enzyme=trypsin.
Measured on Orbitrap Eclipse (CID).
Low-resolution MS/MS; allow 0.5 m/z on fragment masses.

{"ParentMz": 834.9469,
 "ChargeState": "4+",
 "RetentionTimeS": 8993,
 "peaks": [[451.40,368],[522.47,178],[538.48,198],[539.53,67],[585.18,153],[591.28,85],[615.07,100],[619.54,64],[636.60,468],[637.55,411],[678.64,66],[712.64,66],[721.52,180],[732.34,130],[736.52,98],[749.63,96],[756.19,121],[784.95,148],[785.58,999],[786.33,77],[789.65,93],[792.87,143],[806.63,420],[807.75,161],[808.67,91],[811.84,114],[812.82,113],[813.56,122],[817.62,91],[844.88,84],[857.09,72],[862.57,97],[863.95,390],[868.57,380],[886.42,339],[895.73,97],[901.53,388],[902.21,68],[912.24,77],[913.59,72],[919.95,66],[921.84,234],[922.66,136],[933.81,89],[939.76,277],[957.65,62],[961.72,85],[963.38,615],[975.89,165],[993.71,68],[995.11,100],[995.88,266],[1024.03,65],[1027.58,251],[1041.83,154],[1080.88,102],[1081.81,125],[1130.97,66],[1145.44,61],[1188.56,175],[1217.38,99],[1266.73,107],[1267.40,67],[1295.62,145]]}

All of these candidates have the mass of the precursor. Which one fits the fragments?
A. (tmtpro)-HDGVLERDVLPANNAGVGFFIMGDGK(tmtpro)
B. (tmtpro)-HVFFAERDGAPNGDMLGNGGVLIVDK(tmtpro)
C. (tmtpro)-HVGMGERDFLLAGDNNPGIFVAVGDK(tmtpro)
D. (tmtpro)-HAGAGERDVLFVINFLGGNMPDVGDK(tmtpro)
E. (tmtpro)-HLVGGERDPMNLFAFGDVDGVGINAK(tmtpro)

E, sequence (tmtpro)-HLVGGERDPMNLFAFGDVDGVGINAK(tmtpro). The b and y ions that match come to 6 for A, 3 for B, 6 for C, 2 for D and 25 for E.

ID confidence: almost certain, 99%
Assignments:
mz,ion
451.40,y1
522.47,y2
591.28,b13^3
615.07,b14^3
619.54,y3-NH3
636.60,y3
749.63,y4
756.19,b11^2
789.65,y5-NH3
806.63,y5
807.75,y5 M+1
886.42,b13^2
901.53,b23^3
921.84,b14^2
995.11,b15^2
1024.03,b16^2
1130.97,b18^2
1188.56,b19^2